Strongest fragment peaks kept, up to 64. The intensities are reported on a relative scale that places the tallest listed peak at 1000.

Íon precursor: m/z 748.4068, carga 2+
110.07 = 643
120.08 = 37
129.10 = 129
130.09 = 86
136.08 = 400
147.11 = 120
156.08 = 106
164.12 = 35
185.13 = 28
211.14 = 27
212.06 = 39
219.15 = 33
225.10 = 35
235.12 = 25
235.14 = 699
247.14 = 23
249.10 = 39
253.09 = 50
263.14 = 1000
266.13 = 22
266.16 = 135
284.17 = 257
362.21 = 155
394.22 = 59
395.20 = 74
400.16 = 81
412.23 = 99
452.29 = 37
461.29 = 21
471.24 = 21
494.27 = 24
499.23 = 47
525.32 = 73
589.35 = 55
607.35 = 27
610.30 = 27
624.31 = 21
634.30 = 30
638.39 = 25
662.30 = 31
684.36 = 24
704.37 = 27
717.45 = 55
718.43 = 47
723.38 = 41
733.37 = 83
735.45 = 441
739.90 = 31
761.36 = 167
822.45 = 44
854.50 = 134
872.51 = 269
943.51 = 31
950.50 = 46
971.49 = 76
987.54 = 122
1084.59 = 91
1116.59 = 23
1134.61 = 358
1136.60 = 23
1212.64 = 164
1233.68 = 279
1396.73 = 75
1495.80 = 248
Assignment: VYVFDHPLIQHK [confident, 99%]
Error: +0.5 ppm | Protein: Uracil phosphoribosyltransferase (upp, P39149)
Labelled peaks:
110.07: imm. H
120.08: imm. F
129.10: y1-H2O
130.09: y1-NH3
136.08: imm. Y
147.11: y1
211.14: PL internal
219.15: VF-CO internal
225.10: DH-CO internal
235.12: HP internal
235.14: a2
247.14: VF internal
253.09: DH internal
263.14: b2
266.13: QH internal
266.16: y2-H2O
284.17: y2
362.21: b3
394.22: y3-H2O
395.20: y3-NH3
400.16: FDH internal
412.23: y3
452.29: PLIQ internal
461.29: HPLI internal
494.27: y8++
499.23: VFDH internal
525.32: y4
589.35: PLIQH internal
624.31: b5
638.39: y5
718.43: y6-NH3
733.37: a6
735.45: y6
761.36: b6
872.51: y7
943.51: a8
971.49: b8
987.54: y8
1084.59: b9
1134.61: y9
1212.64: b10
1233.68: y10
1396.73: y11
1495.80: prec

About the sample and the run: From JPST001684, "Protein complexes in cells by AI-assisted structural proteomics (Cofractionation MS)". Material from Bacillus subtilis subsp. subtilis str. 168 was analysed. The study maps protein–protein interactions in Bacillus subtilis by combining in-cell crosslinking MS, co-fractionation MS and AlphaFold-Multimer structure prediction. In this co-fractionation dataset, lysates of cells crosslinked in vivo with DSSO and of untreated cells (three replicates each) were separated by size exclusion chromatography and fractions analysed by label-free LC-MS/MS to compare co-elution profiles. Conditions of this sample: strain: 168. The protein sample was treated with trypsin for digestion. Measured on Q Exactive.